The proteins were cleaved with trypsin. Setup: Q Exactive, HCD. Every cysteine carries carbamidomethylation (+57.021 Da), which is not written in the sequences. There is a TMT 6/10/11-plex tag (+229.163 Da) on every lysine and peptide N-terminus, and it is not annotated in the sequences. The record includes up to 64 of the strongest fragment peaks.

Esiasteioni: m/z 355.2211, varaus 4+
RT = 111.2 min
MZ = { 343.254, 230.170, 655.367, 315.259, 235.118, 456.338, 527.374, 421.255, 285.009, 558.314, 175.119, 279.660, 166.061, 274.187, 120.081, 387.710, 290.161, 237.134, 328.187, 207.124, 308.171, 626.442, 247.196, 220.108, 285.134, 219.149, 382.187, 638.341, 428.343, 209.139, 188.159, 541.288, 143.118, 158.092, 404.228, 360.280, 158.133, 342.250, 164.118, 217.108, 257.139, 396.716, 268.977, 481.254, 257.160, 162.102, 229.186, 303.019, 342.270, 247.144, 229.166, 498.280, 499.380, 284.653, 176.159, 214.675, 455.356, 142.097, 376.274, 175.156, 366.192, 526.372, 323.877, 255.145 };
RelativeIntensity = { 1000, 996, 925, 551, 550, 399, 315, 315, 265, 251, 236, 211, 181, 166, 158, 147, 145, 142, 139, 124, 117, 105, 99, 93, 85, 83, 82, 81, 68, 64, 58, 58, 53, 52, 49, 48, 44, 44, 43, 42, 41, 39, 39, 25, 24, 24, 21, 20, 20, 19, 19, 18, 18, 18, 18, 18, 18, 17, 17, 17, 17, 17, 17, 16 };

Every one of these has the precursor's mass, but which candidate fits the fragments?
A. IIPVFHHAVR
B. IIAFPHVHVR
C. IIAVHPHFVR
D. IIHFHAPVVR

Best fit: C

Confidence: high
Fragment ions: b1 343.254 | cleaved tag 230.170 | y5 655.367 | a1 315.259 | int. HP 235.118 | b2 456.338 | b3 527.374 | y3 421.255 | y4 558.314 | y1 175.119 | y4^2 279.660 | y2 274.187 | immonium F 120.081 | int. VH 237.134 | y5^2 328.187 | int. HP-CO 207.124 | int. AVH 308.171 | b4 626.442 | int. HF 285.134 | int. FV-CO 219.149 | int. PHF 382.187 | y5-NH3 638.341 | a2 428.343 | int. VH-CO 209.139 | y4-NH3 541.288 | y1-NH3 158.092 | y3-NH3 404.228 | int. HF-CO 257.139 | y6^2 396.716 | int. PHFV 481.254 | y2-NH3 257.160 | int. FV 247.144 | a3 499.380